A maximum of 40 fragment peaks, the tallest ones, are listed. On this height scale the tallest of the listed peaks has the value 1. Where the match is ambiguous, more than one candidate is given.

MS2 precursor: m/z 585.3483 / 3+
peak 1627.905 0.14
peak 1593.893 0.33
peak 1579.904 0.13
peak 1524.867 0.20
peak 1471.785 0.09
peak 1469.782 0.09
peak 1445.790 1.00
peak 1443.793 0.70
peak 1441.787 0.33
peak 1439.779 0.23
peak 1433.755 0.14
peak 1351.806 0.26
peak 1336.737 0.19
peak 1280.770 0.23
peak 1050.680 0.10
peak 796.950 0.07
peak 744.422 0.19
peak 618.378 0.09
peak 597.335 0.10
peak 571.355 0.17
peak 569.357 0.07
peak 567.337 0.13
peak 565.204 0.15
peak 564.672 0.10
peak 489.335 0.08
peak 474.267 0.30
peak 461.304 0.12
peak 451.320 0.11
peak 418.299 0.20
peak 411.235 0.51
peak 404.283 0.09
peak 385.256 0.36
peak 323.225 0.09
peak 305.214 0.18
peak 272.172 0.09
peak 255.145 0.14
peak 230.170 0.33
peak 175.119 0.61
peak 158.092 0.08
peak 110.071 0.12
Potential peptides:
#1 (tmtpro)-LAEK(tmtpro)TEAVER 99%
Modified residues: a TMTpro tag on the N-terminus and a TMTpro tag on K4
Formula: C64[13C]14H134N16[15N]4O24
Matched intensity: 28%
Bond coverage: 7 of 9
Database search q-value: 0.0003
Residues the ladder does not order: T5-E6, V8-E9
Marked peaks:
mz,ion
158.092,y1-NH3+
175.119,y1+
305.214,tag ion
418.299,b1+
474.267,y4+
489.335,b2+
618.378,b3+
1050.680,b4+
1280.770,b6+
1336.737,y9+
1351.806,b7+
1579.904,b9+

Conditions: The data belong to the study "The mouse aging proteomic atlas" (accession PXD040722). The sample analysed here came from Mus musculus. Enzyme: trypsin. The data come from Orbitrap Fusion Lumos.